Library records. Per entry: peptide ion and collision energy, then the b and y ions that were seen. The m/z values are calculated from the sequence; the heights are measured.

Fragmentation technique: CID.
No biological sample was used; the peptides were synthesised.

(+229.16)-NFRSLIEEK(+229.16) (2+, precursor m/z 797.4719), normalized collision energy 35
1089.625;999 = b7
505.318;869 = y2
376.276;729 = y1
1218.668;709 = b8
947.561;539 = y6
634.361;320 = y3
647.383;290 = b3
960.583;260 = b6
625.869;250 = y8^2
747.445;230 = y4
860.529;200 = y5
609.838;190 = b8^2
344.213;130 = b1
545.316;130 = b7^2
734.415;100 = b4
491.282;80 = b2
1250.731;80 = y8
847.499;70 = b5
1103.662;60 = y7
552.335;50 = y7^2

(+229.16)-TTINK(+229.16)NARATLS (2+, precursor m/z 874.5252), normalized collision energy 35
822.004;999 = b11^2
765.462;420 = b10^2
679.419;270 = b8^2
658.896;200 = y10^2
1203.701;150 = y9
714.938;130 = b9^2
1417.832;120 = y11
709.420;100 = y11^2
732.400;80 = y7
545.350;70 = b3
659.393;70 = b4
1089.658;70 = y8
1130.693;70 = b6
1316.785;70 = y10
331.218;60 = b1
432.266;60 = b2
1016.650;60 = b5
547.320;50 = y5
601.369;50 = b7^2
618.357;50 = y6
1201.730;50 = b7
565.850;30 = b6^2
602.354;20 = y9^2
1529.916;20 = b10

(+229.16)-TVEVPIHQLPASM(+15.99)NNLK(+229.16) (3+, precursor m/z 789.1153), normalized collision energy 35
567.329;999 = b8^2
623.871;627 = b9^2
1119.603;616 = y8
560.305;279 = y8^2
868.534;232 = b6
503.300;221 = b7^2
658.397;139 = b4
511.779;128 = y7^2
559.329;116 = b3
749.406;105 = y11^2
1005.593;105 = b7
1246.736;105 = b9
376.276;93 = y1
707.916;93 = b11^2
717.446;93 = y4
995.535;93 = b16^2
489.360;81 = y2
616.847;81 = y9^2
1232.687;81 = y9
755.450;58 = b5
854.474;46 = y13^2
904.009;46 = y14^2
951.513;46 = y6
603.403;35 = y3
672.398;35 = b10^2
751.432;35 = b12^2
824.950;35 = b13^2
864.481;35 = y5
881.972;35 = b14^2
1022.550;35 = y7
1133.652;35 = b8
331.218;23 = b1
476.260;23 = y6^2
680.876;23 = y10^2
938.993;23 = b15^2
1360.746;23 = y10
359.226;12 = y4^2
430.286;12 = b2

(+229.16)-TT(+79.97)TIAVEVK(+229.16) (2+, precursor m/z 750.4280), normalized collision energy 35
988.624;999 = y7
774.492;440 = y5
703.455;300 = y4
475.344;220 = y2
604.387;210 = y3
887.576;200 = y6
376.276;160 = y1
512.232;150 = b2
896.469;140 = b6
726.364;120 = b4
797.401;120 = b5
1025.512;100 = b7
1124.580;70 = b8
331.218;40 = b1
613.280;30 = b3

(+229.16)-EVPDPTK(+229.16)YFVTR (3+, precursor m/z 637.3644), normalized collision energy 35
620.866;999 = y8^2
670.361;380 = b4
458.281;40 = b2
359.213;20 = b1
613.363;20 = b7^2
726.906;20 = y10^2
776.440;10 = y11^2
817.963;10 = b10^2
868.461;10 = b6

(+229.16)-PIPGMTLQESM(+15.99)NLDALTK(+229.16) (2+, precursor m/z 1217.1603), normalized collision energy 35
661.445;999 = y4
440.307;649 = b2
1708.899;490 = y13
1994.014;490 = y16
1196.655;330 = b9
1772.876;320 = b14
1067.612;300 = b8
997.510;290 = y16^2
477.323;240 = y2
826.469;200 = b6
1003.599;200 = y7
939.553;190 = b7
776.472;180 = y5
1366.708;180 = y10
376.276;170 = y1
590.407;150 = y3
1150.634;150 = y8
725.422;140 = b5
1283.687;140 = b10
1237.666;130 = y9
1430.722;130 = b11
889.556;120 = y6
594.381;90 = b4
948.984;90 = y15^2
1544.765;80 = b12
1607.851;80 = y12
1494.767;70 = y11
1657.849;60 = b13
1843.913;60 = b15
1956.997;60 = b16
1054.052;50 = y17^2
1839.939;30 = y14
683.858;20 = y10^2
920.473;20 = y14^2
1896.961;20 = y15
854.953;10 = y13^2

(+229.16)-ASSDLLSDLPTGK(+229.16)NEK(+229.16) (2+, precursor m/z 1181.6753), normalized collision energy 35
1018.525;999 = b8
1344.825;889 = y8
1231.741;470 = y7
1131.609;280 = b9
590.298;270 = b4
887.030;230 = y12^2
1546.884;230 = y10
1773.052;220 = y12
816.466;190 = b6
672.916;130 = y8^2
1134.688;110 = y6
1033.641;100 = y5
1459.852;100 = y9
703.382;90 = b5
994.041;80 = b15^2
1031.575;80 = y15^2
1659.968;70 = y11
376.276;50 = y1
976.619;50 = y4
903.498;40 = b7
1987.075;40 = b15
773.946;30 = y10^2
929.520;30 = b14^2
944.543;30 = y13^2
505.318;20 = y2
619.361;20 = y3
872.498;20 = b13^2
988.059;20 = y14^2
1228.662;20 = b10
1329.710;20 = b11
1743.989;20 = b13
1858.032;20 = b14
475.271;10 = b3
730.430;10 = y9^2
1386.731;10 = b12

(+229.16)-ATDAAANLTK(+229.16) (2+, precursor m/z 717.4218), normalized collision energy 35
517.282;999 = b3
917.562;889 = y7
659.356;300 = b5
376.276;280 = y1
477.323;260 = y2
775.488;220 = y5
704.450;210 = y4
588.319;200 = b4
846.525;190 = y6
957.520;180 = b8
844.436;170 = b7
590.407;160 = y3
730.393;140 = b6
1133.636;140 = y9
1058.568;120 = b9
301.207;110 = b1
1032.589;100 = y8
402.255;60 = b2
459.285;30 = y7^2
567.322;20 = y9^2

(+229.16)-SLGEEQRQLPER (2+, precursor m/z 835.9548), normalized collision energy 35
748.899;999 = b11^2
1496.791;872 = b11
745.393;818 = b5
926.517;509 = y7
616.350;436 = b4
1270.695;327 = b9
635.851;272 = b9^2
1055.559;218 = y8
401.214;200 = y3
642.357;200 = y5
1029.553;200 = b7
514.298;145 = y4
677.857;127 = y11^2
430.286;109 = b2
621.315;109 = y10^2
317.202;91 = b1
487.308;91 = b3
579.309;91 = b8^2
684.378;91 = b10^2
873.452;91 = b6
1157.611;91 = b8
515.280;73 = b7^2
528.283;54 = y8^2
1241.623;54 = y10
463.762;36 = y7^2
798.458;36 = y6
592.805;18 = y9^2

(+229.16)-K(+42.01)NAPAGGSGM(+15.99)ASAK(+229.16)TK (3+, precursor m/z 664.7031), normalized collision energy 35
655.850;999 = y12^2
477.764;759 = b8^2
620.332;569 = y11^2
605.418;480 = y3
585.356;460 = b3
763.488;330 = y5
615.311;300 = b11^2
676.456;300 = y4
753.446;270 = b5
810.467;270 = b6
514.319;210 = b2
506.275;180 = b9^2
579.792;180 = b10^2
796.917;160 = y15^2
682.409;150 = b4
834.525;150 = y6
434.248;140 = b7^2
591.821;140 = y10^2
954.521;140 = b8
377.226;120 = b5^2
405.737;120 = b6^2
491.284;110 = y7^2
867.489;110 = b7
382.247;100 = y5^2
417.766;100 = y6^2
563.310;100 = y9^2
400.276;90 = b1
658.827;90 = b12^2
704.377;90 = y13^2
872.974;90 = b14^2
1011.542;90 = b9
694.346;70 = b13^2
519.794;60 = y8^2
341.708;50 = b4^2
739.895;50 = y14^2
248.160;40 = y2
303.213;40 = y3^2
1125.614;40 = y9
1158.578;40 = b10
293.182;20 = b3^2
338.731;20 = y4^2
923.498;20 = b15^2
981.560;20 = y7
1038.582;20 = y8
1182.635;20 = y10
1316.647;20 = b12

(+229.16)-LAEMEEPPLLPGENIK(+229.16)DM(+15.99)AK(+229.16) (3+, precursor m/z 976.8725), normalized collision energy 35
932.460;999 = b6
999.079;579 = y14^2
788.942;421 = y10^2
1168.135;315 = b17^2
803.417;263 = b5
1352.733;210 = b10
543.334;158 = b3
1576.877;158 = y10
594.348;105 = y3
674.374;105 = b4
845.484;105 = y11^2
950.553;105 = y13^2
1193.642;105 = y17^2
1239.649;105 = b9
1293.760;105 = y7
343.254;53 = b1
376.276;53 = y1
414.291;53 = b2
1110.621;53 = b16^2